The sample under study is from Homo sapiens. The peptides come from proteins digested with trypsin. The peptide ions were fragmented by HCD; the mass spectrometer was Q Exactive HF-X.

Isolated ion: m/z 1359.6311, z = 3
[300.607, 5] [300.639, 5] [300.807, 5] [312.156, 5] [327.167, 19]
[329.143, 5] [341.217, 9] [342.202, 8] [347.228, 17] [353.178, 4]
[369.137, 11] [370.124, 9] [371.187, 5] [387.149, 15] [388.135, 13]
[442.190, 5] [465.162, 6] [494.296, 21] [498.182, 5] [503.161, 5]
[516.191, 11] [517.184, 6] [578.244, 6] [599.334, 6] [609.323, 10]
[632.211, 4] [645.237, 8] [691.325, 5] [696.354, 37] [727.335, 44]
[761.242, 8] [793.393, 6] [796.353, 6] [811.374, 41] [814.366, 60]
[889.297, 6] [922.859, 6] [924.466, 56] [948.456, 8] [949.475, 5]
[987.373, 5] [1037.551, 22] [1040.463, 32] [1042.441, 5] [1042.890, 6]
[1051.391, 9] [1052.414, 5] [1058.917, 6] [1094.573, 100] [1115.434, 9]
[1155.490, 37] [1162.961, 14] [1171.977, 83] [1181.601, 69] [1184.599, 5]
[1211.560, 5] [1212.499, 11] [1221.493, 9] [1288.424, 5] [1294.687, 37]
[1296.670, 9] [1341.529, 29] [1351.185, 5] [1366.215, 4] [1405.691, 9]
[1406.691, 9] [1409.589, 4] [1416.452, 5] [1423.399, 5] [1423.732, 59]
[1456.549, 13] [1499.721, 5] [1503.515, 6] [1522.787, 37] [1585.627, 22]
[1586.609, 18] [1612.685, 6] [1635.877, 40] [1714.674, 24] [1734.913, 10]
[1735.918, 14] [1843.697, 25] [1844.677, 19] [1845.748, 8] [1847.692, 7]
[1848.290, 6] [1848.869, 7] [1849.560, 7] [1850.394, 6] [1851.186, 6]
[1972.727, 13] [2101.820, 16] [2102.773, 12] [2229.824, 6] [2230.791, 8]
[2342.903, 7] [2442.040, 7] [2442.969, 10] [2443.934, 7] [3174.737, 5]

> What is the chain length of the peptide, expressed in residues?
37 residues long.

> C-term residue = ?
Residue: lysine (K).

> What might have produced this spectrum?
(+42.01)-AAAADERSPEDGEDEEEEEQLVLVELSGIIDSDFLSK (confidence 99%)

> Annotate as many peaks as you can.
| m/z | ion |
|---|---|
| 347.228 | y3 +LSK |
| 494.296 | y4 +F |
| 609.323 | y5 +D |
| 696.354 | y6 +S |
| 811.374 | y7 +D |
| 924.466 | y8 +I |
| 1037.551 | y9 +I |
| 1094.573 | y10 +G |
| 1181.601 | y11 +S |
| 1294.687 | y12 +L |
| 1423.732 | y13 +E |
| 1522.787 | y14 +V |
| 1635.877 | y15 +L |
| 327.167 | b4 |
| 442.190 | b5 +D |
| 727.335 | b7 +ER |
| 814.366 | b8 +S |
| 1040.463 | b10 +PE |
| 1155.490 | b11 +D |
| 578.244 | b11^2 |
| 1212.499 | b12 +G |
| 1341.529 | b13 +E |
| 1585.627 | b15 +DE |
| 1714.674 | b16 +E |
| 1843.697 | b17 +E |
| 1972.727 | b18 +E |
| 2101.820 | b19 +E |
| 1051.391 | b19^2 |
| 2229.824 | b20 +Q |
| 1115.434 | b20^2 |
| 2342.903 | b21 +L |
| 1171.977 | b21^2 |
| 2442.040 | b22 +V |
| 1221.493 | b22^2 |
| 1406.691 | y13-NH3 |
| 796.353 | b8-H2O |
| 1042.890 | b19-NH3^2 |
| 1162.961 | b21-H2O^2 |
| 329.143 | int. AAAD |
| 341.217 | int. QLV |
| 342.202 | int. LVE |
| 369.137 | int. EEQ-H2O |
| 370.124 | int. EEE-H2O |
| 387.149 | int. EEQ |
| 388.135 | int. EEE |
| 465.162 | int. DSDF |
| 503.161 | int. EDEE |
| 516.191 | int. EEEQ |

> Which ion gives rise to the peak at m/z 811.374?
That peak, m/z 811.374, is y7: the last 7 residues (DSDFLSK), charge 1+.

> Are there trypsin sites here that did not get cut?
1, located after R7.